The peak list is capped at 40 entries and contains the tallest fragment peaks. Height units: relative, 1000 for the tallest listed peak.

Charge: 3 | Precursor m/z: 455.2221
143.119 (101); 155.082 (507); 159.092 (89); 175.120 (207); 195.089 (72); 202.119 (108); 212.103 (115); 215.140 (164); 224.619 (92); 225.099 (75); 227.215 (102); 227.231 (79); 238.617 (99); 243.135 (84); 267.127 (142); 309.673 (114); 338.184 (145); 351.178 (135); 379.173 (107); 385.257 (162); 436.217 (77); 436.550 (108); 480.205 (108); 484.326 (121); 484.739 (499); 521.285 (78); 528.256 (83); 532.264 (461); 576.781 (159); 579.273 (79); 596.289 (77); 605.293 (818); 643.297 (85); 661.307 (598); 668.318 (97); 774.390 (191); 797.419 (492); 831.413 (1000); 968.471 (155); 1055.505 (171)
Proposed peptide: GPGPSHGIEGNWR
Confidence in the match: very strong, 99%
Close rivals: none close
Modified residues: none; Formula: C59H86N20O18; Theoretical neutral mass: 1362.6429 Da; Error: +1.2 ppm; Intensity explained: 74%; Bonds covered: 10 of 12; Source protein: Transcriptional repressor NF-X1 (nfx1, A0A1D5NSC5); Position in protein: 224-236; Taxon: Danio rerio; Measured neutral mass: 1362.644 Da; Order not fixed by the main ion series: G10-W12
What each peak is:
831.41 → y7
605.29 → y11++
661.31 → y5
155.08 → b2
484.74 → y8++
532.26 → y4
175.12 → y1
774.39 → y6
1055.51 → y9
215.14 → int IE-CO
576.78 → y10++
968.47 → y8
267.13 → b6++
212.10 → b3
436.55 → y12+++ isotope
379.17 → int GPSH
159.09 → immonium W
643.30 → y5-H2O
243.14 → int IE
528.26 → y9++
596.29 → y11-H2O++
436.22 → y12+++
225.10 → int SH
195.09 → int HG

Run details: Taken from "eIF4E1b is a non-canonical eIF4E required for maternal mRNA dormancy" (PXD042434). The sample comes from Danio rerio. Enzyme used for proteolysis: trypsin. The experiment used HCD for fragmentation.